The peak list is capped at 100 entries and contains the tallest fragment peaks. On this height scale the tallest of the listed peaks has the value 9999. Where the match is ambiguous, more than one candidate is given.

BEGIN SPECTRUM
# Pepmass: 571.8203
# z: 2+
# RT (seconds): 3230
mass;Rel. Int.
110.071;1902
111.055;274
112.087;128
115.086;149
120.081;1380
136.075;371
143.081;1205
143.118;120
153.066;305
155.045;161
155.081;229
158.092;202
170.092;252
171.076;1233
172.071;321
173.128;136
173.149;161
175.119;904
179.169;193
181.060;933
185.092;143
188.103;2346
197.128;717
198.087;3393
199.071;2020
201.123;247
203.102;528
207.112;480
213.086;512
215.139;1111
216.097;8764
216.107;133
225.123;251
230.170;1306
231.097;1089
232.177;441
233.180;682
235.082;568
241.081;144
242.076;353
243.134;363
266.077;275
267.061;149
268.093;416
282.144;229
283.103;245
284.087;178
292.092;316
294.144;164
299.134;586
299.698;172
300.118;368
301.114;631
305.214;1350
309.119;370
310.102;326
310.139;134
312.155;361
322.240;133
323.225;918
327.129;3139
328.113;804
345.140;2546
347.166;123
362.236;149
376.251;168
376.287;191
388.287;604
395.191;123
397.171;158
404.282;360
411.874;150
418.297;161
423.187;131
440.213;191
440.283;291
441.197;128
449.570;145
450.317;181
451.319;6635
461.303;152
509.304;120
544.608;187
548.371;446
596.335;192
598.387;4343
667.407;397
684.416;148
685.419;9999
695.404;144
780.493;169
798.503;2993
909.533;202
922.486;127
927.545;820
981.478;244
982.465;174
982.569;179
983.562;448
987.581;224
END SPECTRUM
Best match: NTEISFK[TMTpro]
Match confidence: high, 99%
Calculated mass: 1141.6304 Da
Precursor mass error: -3.8 ppm
Matched intensity: 68%
Observed mass: 1141.626 Da
Fragment annotation:
120.081,imm F
173.128,int. IS-28
188.103,a2
198.087,b2-18
199.071,b2-17
201.123,int. IS
203.102,int. TE-28
213.086,int. TE-18
215.139,int. EI-28
216.097,b2
225.123,int. EI-18
231.097,int. TE
243.134,int. EI
305.214,intact tag
327.129,b3-18
328.113,b3-17
345.140,b3
440.213,b4-18
441.197,b4-17
451.319,y1
598.387,y2
667.407,y3-18
685.419,y3
780.493,y4-18
798.503,y4
909.533,y5-18
927.545,y5

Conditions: Organism(s): Homo sapiens. Digestion protease: trypsin. Instrument: Orbitrap Exploris 480 (fragmentation by HCD).